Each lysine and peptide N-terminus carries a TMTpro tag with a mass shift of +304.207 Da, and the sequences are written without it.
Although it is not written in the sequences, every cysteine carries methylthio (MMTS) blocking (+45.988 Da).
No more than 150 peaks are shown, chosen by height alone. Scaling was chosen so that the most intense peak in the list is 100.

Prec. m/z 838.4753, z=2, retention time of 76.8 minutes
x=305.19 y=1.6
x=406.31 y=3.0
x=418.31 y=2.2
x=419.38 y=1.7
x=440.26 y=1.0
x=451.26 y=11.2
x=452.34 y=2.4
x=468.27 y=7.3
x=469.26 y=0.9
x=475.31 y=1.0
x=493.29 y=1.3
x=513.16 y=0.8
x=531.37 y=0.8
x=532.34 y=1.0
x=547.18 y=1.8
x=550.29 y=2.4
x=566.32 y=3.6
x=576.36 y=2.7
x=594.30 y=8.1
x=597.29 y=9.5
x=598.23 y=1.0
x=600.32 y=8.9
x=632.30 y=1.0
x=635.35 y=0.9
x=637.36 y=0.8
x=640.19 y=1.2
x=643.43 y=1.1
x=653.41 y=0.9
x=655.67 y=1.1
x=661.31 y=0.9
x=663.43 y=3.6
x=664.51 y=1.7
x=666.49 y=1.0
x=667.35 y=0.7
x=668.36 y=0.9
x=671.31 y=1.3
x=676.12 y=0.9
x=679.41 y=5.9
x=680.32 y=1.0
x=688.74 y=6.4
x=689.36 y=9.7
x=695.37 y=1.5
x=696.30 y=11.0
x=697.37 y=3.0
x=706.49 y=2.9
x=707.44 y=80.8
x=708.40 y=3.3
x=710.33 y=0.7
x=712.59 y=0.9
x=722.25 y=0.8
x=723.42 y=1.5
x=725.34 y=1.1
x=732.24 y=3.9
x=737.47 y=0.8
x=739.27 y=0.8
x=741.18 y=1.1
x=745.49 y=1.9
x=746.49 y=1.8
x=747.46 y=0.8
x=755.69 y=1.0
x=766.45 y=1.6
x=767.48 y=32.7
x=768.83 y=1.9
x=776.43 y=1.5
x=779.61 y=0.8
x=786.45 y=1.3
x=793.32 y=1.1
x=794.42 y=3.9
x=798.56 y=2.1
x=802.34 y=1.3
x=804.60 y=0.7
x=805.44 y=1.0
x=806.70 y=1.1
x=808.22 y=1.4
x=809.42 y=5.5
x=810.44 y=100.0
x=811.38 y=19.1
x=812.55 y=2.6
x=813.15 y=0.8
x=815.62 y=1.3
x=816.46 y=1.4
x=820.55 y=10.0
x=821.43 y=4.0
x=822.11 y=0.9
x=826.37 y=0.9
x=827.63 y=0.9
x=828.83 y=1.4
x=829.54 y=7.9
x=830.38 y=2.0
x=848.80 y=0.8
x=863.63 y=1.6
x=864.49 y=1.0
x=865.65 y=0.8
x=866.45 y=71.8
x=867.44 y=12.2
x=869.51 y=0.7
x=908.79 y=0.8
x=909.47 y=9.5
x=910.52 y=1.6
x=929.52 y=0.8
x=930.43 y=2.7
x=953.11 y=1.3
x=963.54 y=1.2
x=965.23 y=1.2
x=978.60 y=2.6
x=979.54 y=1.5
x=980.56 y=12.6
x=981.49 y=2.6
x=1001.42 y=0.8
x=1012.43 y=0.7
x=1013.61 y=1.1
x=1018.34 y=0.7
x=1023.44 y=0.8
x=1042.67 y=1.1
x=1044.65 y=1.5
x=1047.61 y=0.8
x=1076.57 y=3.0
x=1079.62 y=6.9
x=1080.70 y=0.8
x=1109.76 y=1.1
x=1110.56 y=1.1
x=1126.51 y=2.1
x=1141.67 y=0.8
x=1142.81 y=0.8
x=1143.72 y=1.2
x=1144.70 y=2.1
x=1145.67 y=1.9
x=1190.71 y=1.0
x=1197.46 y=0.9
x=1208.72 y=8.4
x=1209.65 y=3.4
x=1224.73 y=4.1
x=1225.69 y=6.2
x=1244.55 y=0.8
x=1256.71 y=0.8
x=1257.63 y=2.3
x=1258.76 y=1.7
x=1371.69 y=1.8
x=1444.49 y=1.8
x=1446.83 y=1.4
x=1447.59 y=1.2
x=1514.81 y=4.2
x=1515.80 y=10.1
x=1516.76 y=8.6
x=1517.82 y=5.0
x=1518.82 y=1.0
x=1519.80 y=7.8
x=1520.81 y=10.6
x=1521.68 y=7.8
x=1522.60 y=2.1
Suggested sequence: YEVAVPLCK
Reliability: confident
PTMs: only the fixed ones; Formula: C64[13C]14H128N12[15N]4O19S2; Theoretical neutral mass: 1674.9334 Da; Precursor error: +1.6 ppm; Share of listed intensity explained: 51%; Cleavages seen: 7 of 8; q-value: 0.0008
Interpreted peaks:
451.26  y1
452.34  y1 isotope
468.27  b1
469.26  b1 isotope
597.29  b2
598.23  b2 isotope
600.32  y2
696.30  b3
697.37  b3 isotope
767.48  b4
810.44  y4
811.38  y4 isotope
829.54  parent-18^2+
866.45  b5
867.44  b5 isotope
909.47  y5
910.52  y5 isotope
980.56  y6
981.49  y6 isotope
1076.57  b7
1079.62  y7
1080.70  y7 isotope
1208.72  y8
1209.65  y8 isotope
1225.69  b8

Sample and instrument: The sample was obtained from Homo sapiens. Conditions of this sample: strain: neuroblastoma cell line expressing inducible ALK-BirA*; material: cells; extract: streptavidin pull-down of biotinylated proteins. The digesting enzyme was trypsin. Acquisition: CID on Orbitrap Fusion Lumos. Fragment m/z values are accurate only to about 0.5.